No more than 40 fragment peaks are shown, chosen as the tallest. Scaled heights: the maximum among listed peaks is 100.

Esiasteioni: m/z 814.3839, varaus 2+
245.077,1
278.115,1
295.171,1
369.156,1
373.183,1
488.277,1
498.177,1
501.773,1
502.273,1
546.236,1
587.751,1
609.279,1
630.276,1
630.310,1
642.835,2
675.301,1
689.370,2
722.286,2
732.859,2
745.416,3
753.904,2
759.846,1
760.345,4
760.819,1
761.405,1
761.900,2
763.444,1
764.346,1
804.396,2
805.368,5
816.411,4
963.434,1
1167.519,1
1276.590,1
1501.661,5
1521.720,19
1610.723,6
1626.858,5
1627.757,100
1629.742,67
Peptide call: [Gln->pyro-Glu]-QQEEEQQKEELAR (90%)
Modified residues: cyclisation to pyroglutamate on the N-terminus | Chemical formula: C66H106N20O28 | Monoisotopic mass: 1626.7485 Da | Error: +2.9 ppm | Bond coverage: 4 of 12 | Taxon: Mus musculus | Observed mass: 1626.753 Da | Stretches of unproven order: Q1-E3, E5-Q7, K8-E9, E10-R13
Assigned peaks: {"parent": 1627.757, "parent-H2O++": 805.368, "y(6)": 745.416, "y(4)": 488.277, "b(4)": 498.177, "y(10)++": 630.310}

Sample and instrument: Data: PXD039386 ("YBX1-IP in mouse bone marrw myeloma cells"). The sample is from Mus musculus. Digestion protease: trypsin. Precursors were fragmented using CID; instrument: Q Exactive HF.